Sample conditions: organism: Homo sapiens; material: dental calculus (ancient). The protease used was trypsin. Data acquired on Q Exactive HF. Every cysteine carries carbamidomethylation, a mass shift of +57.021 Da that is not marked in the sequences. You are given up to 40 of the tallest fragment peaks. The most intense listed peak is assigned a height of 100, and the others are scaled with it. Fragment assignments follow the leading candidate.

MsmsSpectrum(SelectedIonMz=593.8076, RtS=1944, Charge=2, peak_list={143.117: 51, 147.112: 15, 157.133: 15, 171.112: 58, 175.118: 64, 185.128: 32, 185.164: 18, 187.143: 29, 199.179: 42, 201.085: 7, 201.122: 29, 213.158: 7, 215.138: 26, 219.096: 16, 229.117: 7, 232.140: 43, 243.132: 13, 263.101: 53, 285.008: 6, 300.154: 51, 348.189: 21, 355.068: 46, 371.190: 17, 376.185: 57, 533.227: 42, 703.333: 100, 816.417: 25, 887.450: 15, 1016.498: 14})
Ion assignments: 175.118 [y1 +R]; 232.140 [y2 +G]; 533.227 [y5 +GEN[Deamidated]]; 703.333 [y7 +GL]; 816.417 [y8 +L]; 887.450 [y9 +A]; 1016.498 [y10 +E]; 171.112 [b2 +AV]; 300.154 [b3 +E]; 371.190 [b4 +A]; 143.117 [a2]; 157.133 [int AL-CO]; 185.128 [int AL]; 201.085 [int EA]; 201.122 [int VE-CO]; 229.117 [int VE]
Rank 1: AVEALGLGEN[Deamidated]GR
Match confidence: 98%
Chemical formula: C49H83N15O19
Mass error: +1.4 ppm
Matched intensity: 62%
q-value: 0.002
Observed mass: 1185.601 Da
Order taken from the database: A1-V2, G6-L7, G8-N10